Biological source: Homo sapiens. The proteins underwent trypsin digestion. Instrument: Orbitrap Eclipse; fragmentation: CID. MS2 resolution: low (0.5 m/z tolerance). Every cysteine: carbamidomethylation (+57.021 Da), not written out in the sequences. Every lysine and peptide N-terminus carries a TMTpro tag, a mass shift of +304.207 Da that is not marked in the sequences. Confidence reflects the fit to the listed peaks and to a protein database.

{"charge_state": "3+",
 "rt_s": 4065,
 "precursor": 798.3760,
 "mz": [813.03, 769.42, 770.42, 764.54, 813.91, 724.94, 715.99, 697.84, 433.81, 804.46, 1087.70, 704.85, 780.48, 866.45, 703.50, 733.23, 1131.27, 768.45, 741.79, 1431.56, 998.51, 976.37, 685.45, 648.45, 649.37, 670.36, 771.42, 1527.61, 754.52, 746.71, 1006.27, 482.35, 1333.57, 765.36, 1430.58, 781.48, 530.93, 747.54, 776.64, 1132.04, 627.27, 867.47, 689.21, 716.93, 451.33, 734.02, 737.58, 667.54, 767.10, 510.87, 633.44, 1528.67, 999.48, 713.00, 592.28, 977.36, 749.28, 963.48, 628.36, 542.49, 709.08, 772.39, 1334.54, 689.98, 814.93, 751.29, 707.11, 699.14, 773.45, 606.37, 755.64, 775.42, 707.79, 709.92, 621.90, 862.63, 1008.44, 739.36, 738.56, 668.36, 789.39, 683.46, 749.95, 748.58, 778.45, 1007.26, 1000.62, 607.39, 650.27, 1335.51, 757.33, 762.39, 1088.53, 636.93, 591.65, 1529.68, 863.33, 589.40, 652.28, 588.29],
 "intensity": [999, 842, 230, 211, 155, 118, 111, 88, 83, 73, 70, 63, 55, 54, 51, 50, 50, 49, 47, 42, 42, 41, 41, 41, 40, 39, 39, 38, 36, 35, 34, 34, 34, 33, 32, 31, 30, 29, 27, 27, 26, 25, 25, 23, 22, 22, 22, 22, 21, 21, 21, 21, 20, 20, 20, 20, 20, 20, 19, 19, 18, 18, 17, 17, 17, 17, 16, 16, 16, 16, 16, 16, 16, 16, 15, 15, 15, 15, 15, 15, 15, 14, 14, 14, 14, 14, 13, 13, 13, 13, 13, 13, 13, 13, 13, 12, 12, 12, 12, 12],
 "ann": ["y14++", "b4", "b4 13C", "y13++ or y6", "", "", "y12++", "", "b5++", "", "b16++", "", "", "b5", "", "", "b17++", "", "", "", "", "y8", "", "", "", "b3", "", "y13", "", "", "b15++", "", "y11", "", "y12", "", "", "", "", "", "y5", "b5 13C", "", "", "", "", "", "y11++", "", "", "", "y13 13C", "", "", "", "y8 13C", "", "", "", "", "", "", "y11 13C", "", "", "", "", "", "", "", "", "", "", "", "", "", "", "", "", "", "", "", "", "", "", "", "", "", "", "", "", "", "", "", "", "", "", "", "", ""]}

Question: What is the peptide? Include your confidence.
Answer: SYDVPPPPMEPDHPFYSN
P(correct): 0.99

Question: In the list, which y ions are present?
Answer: y5, y8, y11, y12, y13 and y14.

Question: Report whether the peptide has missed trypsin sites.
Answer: No missed cleavages.

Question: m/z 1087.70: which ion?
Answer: At m/z 1087.70: b16++, corresponding to the first 16 residues (SYDVPPPPMEPDHPFY), charge 2+.